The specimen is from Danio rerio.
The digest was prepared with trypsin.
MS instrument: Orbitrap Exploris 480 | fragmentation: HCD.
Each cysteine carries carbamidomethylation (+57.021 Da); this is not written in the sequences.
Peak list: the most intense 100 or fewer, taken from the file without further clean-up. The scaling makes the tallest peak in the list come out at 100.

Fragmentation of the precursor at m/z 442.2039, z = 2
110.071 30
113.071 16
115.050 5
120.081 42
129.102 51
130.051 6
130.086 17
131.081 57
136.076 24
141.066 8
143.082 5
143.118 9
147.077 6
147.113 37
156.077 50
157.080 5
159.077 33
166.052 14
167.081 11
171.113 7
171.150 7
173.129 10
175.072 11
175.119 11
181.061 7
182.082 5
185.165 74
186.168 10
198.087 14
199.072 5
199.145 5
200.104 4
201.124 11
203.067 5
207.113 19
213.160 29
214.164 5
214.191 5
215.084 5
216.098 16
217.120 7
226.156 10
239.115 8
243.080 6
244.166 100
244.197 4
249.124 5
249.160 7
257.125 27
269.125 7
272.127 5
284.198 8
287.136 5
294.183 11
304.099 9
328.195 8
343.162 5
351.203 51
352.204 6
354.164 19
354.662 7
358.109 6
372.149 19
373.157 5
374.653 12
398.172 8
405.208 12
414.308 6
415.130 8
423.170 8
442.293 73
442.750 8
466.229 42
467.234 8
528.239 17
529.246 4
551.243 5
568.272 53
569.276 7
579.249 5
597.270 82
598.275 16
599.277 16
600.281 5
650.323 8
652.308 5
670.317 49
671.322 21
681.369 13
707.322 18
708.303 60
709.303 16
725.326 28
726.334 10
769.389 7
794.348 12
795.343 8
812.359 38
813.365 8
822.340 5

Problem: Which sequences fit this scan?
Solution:
1. ASQMDGFK	confident

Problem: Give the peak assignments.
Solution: 147.11: y1 +K, 294.18: y2 +F, 351.20: y3 +G, 466.23: y4 +D, 597.27: y5 +M, 725.33: y6 +Q, 812.36: y7 +S, 159.08: b2 +AS, 287.14: b3 +Q, 129.10: y1-18, 130.09: y1-17, 707.32: y6-18, 708.30: y6-17, 354.16: y6-18(2+), 794.35: y7-18, 398.17: y7-17(2+), 141.07: b2-18, 269.13: b3-18, 131.08: a2, 304.10: int(MDG), 120.08: immonium F, 352.20: y3 M+1, 354.66: y6-18(2+) M+1, 467.23: y4 M+1, 598.28: y5 M+1, 709.30: y6-17 M+1, 726.33: y6 M+1, 813.37: y7 M+1

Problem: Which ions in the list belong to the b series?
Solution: b2 and b3.

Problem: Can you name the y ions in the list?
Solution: y1, y2, y3, y4, y5, y6 and y7.

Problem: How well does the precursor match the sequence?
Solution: The m/z calculates to 442.2026, so the error is +3.0 ppm.

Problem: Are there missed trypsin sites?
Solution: No missed sites.